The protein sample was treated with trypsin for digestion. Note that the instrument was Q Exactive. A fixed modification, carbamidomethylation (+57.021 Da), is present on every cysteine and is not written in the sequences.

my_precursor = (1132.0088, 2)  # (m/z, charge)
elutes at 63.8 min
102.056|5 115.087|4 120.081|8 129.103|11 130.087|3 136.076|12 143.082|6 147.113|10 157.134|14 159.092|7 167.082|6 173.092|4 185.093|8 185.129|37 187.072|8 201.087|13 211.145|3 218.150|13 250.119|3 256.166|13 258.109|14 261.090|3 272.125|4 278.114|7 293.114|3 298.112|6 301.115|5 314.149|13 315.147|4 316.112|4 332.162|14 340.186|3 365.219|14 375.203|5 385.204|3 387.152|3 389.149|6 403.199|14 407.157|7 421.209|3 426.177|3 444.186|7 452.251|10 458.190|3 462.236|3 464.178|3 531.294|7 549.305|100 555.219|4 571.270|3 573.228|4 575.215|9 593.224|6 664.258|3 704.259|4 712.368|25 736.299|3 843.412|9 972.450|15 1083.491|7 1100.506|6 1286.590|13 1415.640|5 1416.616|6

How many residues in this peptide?
19 residues in total.

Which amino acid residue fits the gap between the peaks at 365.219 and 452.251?
For a gap of 87.032, the match is serine (S), with residue mass 87.032.

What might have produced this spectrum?
LAAEGENYEWQEMYPSFAK (very high)

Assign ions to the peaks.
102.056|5[imm E] 115.087|4[internal-AA-CO] 120.081|8[imm F] 129.103|11[y1-H2O] 130.087|3[y1-NH3] 136.076|12[imm Y] 143.082|6[internal-AA] 147.113|10[y1] 157.134|14[a2] 159.092|7[imm W] 167.082|6[internal-PS-H2O] 173.092|4[internal-AE-CO] 185.093|8[internal-PS] 185.129|37[b2] 187.072|8[internal-EG] 201.087|13[internal-AE] 211.145|3[?] 218.150|13[y2] 250.119|3[internal-NY-CO] 256.166|13[b3] 258.109|14[internal-QE] 261.090|3[internal-EM] 272.125|4[internal-AAE] 278.114|7[internal-NY] 293.114|3[internal-YE] 298.112|6[?] 301.115|5[internal-GEN] 314.149|13[internal-PSF-H2O] 315.147|4[internal-WQ] 316.112|4[internal-EGE] 332.162|14[internal-PSF] 340.186|3[?] 365.219|14[y3] 375.203|5[?] 385.204|3[?] 387.152|3[internal-AEGE] 389.149|6[internal-QEM] 403.199|14[internal-PSFA] 407.157|7[internal-ENY] 421.209|3[?] 426.177|3[internal-EWQ-H2O] 444.186|7[internal-EWQ] 452.251|10[y4] 458.190|3[?] 462.236|3[?] 464.178|3[internal-GENY] 531.294|7[y5-H2O] 549.305|100[y5] 555.219|4[?] 571.270|3[b6] 573.228|4[internal-EWQE] 575.215|9[?] 593.224|6[?] 664.258|3[?] 704.259|4[?] 712.368|25[y6] 736.299|3[?] 843.412|9[y7] 972.450|15[y8] 1083.491|7[y9-NH3] 1100.506|6[y9] 1286.590|13[y10] 1415.640|5[y11] 1416.616|6[?]

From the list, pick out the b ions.
b2, b3 and b6.

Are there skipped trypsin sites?
None.

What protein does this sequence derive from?
Rubrerythrin (rbr, A0A0B7GXI4, Treponema phagedenis), residues 89 to 107.

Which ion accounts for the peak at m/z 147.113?
The signal at m/z 147.113 corresponds to y1, namely the last residue (K), charge 1+.